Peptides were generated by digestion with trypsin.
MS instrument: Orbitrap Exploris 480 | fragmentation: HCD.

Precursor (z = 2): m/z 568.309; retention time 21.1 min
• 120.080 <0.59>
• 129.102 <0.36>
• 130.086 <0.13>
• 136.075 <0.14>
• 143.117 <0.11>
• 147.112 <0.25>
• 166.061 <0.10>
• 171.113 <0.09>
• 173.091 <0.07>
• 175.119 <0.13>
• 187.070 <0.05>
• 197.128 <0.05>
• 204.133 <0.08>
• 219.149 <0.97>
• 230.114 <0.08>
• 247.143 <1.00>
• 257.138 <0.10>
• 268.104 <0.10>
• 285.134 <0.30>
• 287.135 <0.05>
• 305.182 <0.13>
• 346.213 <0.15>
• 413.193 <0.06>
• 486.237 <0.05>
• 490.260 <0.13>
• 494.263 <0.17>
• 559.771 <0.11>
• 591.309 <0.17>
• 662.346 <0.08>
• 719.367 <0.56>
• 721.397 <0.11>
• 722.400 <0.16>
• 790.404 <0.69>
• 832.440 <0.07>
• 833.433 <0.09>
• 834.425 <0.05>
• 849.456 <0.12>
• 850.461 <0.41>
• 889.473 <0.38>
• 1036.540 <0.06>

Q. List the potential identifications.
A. VFVAGATGQTGK 99%

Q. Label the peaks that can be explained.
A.
- immonium F, 120.080
- y1-H2O, 129.102
- y1-NH3, 130.086
- internal VA-CO, 143.117
- y1, 147.112
- internal VA, 171.113
- internal AT, 173.091
- y2, 204.133
- a2, 219.149
- internal QT, 230.114
- b2, 247.143
- internal TGQ, 287.135
- y3, 305.182
- b3, 346.213
- y5, 490.260
- y6, 591.309
- y7, 662.346
- y8, 719.367
- y9, 790.404
- y10, 889.473
- y11, 1036.540

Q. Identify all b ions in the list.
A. b2 and b3.

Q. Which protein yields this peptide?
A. Uncharacterized protein At2g34460, chloroplastic (At2g34460, Q8H124), residues 49 to 60.

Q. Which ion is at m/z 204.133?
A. m/z 204.133 = y2; the last 2 residues (GK), charge 1+.

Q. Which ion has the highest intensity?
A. You are looking at b2 at m/z 247.143, which corresponds to the first 2 residues (VF), charge 1+.